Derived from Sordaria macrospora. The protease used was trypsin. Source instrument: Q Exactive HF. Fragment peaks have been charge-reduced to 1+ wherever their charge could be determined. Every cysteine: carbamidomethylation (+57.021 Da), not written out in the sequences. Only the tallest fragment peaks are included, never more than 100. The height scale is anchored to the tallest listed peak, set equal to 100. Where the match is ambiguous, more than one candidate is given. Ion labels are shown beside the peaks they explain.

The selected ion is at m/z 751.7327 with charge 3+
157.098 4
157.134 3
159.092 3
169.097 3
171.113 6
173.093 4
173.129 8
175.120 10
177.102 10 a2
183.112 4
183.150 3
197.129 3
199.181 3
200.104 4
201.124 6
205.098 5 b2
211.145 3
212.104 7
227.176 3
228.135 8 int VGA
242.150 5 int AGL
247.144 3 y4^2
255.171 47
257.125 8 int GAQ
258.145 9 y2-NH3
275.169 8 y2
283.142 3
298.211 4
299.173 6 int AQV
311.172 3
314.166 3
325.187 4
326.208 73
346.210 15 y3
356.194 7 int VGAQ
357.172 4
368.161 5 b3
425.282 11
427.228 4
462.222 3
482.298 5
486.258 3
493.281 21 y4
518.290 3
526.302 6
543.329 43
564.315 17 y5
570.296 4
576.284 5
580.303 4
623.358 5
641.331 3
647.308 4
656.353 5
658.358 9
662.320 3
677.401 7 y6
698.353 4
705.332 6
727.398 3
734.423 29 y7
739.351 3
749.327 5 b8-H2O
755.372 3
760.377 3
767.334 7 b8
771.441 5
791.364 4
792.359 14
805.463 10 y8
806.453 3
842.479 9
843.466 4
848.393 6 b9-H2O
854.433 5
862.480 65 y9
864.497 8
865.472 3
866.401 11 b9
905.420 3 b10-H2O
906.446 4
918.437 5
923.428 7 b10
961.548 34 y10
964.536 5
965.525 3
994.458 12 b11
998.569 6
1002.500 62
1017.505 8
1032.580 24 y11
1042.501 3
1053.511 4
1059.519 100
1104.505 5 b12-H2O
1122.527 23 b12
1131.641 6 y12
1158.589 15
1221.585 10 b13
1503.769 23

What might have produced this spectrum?
GFYGGN(+0.98)GIVGAQVAVGAGLAFAQK
Confidence in the match: 95%